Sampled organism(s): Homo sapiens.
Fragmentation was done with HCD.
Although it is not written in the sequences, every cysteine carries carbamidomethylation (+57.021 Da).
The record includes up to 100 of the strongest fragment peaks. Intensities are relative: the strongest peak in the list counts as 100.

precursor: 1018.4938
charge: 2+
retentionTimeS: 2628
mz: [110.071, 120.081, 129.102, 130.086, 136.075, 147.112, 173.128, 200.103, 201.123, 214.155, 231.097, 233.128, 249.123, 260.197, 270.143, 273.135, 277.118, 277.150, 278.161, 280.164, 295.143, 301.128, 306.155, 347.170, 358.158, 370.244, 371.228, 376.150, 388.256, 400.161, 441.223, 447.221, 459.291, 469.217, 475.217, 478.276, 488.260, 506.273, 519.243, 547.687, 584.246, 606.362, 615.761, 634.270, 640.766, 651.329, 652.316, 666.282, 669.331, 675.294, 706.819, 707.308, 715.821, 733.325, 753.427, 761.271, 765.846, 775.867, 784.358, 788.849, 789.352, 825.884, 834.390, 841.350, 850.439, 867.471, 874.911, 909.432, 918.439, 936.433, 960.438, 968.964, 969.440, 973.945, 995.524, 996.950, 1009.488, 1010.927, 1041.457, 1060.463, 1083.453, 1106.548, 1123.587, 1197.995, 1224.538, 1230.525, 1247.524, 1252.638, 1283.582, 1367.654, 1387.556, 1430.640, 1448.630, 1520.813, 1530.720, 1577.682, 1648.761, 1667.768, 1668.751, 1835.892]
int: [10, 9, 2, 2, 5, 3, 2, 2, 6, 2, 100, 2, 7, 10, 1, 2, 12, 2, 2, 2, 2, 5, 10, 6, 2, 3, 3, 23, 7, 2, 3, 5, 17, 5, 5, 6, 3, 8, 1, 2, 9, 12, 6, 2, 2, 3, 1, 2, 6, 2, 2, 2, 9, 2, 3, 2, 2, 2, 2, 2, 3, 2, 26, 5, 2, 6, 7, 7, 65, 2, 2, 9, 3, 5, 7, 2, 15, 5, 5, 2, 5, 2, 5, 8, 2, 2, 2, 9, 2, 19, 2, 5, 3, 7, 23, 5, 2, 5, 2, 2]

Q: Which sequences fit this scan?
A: VTPAHYDEQQNFFAQIK, 99%

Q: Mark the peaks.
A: y(15)(2+) at 918.44, y(13)(2+) at 834.39, y(12) at 1530.72, y(11) at 1367.65, y(4) at 459.29, prec-18(2+) at 1009.49, y(5) at 606.36, immonium H at 110.07, PAH internal at 306.16, y(2) at 260.20, b(12)(2+) at 715.82, immonium F at 120.08, y(16)(2+) at 968.96, PAHYD internal at 584.25, y(10) at 1252.64, b(5) at 506.27, y(3) at 388.26, y(8) at 995.52, y(15)-18(2+) at 909.43, y(7) at 867.47, b(2) at 201.12, b(6) at 669.33, a(5) at 478.28, FAQ internal at 347.17, b(12) at 1430.64, y(13) at 1667.77, immonium Y at 136.08, b(9) at 1041.46, PAHY internal at 469.22, b(13) at 1577.68, HY internal at 301.13, y(9) at 1123.59, y(6) at 753.43, b(13)(2+) at 789.35, b(5)-18 at 488.26, b(6)-18 at 651.33, y(1) at 147.11, y(3)-18 at 370.24, y(3)-17 at 371.23, a(2) at 173.13, b(14) at 1648.76, b(12)-18(2+) at 706.82, y(13)-17(2+) at 825.88, y(1)-18 at 129.10, AQ internal at 200.10, y(1)-17 at 130.09, y(15) at 1835.89, b(11) at 1283.58, HY-28 internal at 273.14, y(9)-17 at 1106.55, y(7)-17 at 850.44, b(3)-18 at 280.16, b(7) at 784.36, FF internal at 295.14, b(16)-18(2+) at 936.43, b(12)-17(2+) at 707.31, y(16)-17(2+) at 960.44, TPA internal at 270.14